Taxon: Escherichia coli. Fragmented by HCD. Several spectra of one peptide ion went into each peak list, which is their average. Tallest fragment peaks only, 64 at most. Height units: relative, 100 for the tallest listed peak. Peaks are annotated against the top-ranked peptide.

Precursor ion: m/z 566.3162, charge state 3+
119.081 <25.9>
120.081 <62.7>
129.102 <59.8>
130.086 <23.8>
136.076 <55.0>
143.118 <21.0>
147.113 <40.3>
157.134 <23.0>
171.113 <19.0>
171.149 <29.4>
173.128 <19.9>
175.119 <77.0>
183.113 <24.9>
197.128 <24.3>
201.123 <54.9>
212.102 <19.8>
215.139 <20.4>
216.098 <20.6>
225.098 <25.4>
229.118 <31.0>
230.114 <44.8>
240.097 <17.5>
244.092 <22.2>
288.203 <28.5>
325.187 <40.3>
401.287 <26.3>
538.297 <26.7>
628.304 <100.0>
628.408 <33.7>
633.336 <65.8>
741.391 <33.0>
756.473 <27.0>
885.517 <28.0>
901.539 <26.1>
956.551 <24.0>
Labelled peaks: 175.119 (y1) | 288.203 (y2) | 401.287 (y3) | 628.408 (y5) | 756.473 (y6) | 885.517 (y7) | 956.551 (y8) | 628.304 (b5) | 741.391 (b6)
ID: RDLNELAEQNLILR
Conf.: firm
Modifications: none; Intensity explained: 31%; Protein match: Glycerol-3-phosphate regulon repressor (glpR, P0ACL0); Organism: Escherichia coli; Order taken from the database: R1-E5, N10-L11